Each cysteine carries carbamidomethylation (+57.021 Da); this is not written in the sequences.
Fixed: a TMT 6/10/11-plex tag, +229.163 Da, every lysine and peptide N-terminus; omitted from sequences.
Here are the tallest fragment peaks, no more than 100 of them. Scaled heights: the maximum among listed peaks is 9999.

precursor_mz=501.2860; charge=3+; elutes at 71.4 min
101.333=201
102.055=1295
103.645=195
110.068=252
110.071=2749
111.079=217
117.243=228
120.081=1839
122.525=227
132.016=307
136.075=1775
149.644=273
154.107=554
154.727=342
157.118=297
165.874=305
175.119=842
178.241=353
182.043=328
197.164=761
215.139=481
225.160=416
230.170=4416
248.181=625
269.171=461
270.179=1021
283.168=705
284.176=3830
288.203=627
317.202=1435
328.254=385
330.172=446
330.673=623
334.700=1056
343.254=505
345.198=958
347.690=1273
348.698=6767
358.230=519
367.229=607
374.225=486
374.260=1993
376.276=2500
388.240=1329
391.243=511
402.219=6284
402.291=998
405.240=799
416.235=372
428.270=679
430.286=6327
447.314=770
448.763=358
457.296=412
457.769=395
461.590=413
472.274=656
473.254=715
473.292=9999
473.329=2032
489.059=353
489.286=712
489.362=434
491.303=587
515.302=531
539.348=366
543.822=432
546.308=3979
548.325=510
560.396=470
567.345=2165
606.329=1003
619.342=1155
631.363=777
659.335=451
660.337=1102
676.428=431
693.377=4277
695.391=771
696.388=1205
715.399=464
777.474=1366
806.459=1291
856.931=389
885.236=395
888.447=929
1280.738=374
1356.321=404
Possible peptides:
1. LHSELDMAK (strong, 90%)
2. LSHELDMAK (very weak, 10%)
Modifications: only the fixed ones; Formula: C60[13C]8H114N14[15N]2O19S; Cleavages seen: 6 of 8; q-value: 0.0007; From protein: Target of myb1 like 1 membrane trafficking protein (TOM1L1, A0ABI7ZZ81); Protein's organism: Felis catus; Precursor neutral mass: 1500.836 Da
Fragment ions (best match):
- 348.698: b4++
- 430.286: y2-NH3
- 230.170: intact tag
- 693.377: y4
- 284.176: b3++
- 110.071: imm. H
- 376.276: y1
- 567.345: b3
- 102.055: imm. E
- 806.459: y5
- 696.388: b4
- 405.240: b5++
- 447.314: y2
- 343.254: b1
- 539.348: a3

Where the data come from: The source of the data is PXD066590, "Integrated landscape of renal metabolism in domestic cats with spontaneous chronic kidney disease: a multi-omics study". Sample species: Felis catus. The sample: material: kidney medulla. Proteolysis was carried out with trypsin. The mass spectrometer was Orbitrap Fusion Lumos.